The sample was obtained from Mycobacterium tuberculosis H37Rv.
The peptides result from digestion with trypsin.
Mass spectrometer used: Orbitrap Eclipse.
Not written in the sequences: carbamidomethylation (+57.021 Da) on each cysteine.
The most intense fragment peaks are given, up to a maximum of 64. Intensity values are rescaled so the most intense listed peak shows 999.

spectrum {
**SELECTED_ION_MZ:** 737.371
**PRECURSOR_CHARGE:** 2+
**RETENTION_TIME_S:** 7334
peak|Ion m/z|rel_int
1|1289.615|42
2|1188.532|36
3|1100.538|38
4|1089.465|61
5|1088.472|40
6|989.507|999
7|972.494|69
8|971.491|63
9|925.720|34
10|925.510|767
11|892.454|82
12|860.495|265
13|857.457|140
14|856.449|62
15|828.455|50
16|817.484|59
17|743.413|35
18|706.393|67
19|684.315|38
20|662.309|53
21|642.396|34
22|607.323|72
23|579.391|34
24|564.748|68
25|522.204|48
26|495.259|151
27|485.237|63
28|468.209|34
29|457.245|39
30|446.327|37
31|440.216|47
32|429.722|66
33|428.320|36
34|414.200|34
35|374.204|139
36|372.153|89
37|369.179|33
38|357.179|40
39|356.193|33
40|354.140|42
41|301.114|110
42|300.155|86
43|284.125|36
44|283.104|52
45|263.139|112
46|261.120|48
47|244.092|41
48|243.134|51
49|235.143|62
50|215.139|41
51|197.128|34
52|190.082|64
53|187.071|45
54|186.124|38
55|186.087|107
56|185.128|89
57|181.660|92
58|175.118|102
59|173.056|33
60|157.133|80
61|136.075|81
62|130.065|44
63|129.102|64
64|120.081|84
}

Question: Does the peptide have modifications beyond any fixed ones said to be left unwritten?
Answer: Yes. Reportable: oxidation on M11.

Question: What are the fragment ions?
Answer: 989.507 [y9], 925.510 [y9-CH4SO], 495.259 [y9²⁺], 301.114 [internal-DGQ], 175.118 [y1], 185.128 [b2], 372.153 [internal-ADGQ], 300.155 [b3], 892.454 [y8], 157.133 [a2], 607.323 [y5], 972.494 [y9-NH3], 706.393 [y6], 485.237 [b5], 971.491 [y9-H2O], 828.455 [y8-CH4SO], 1289.615 [y12], 244.092 [internal-ADG], 357.179 [b4], 1100.538 [y10-NH3], 284.125 [internal-PGE], 468.209 [b5-NH3], 642.396 [y6-CH4SO]

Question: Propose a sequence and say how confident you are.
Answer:
- IADGQPGEVTM[Oxidation]ALR, probability 99%

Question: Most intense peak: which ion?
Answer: mz=989.507; ion=y9; description=the last 9 residues (PGEVTMALR), charge 1+

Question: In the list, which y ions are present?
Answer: y1, y5, y6, y8, y9 and y12.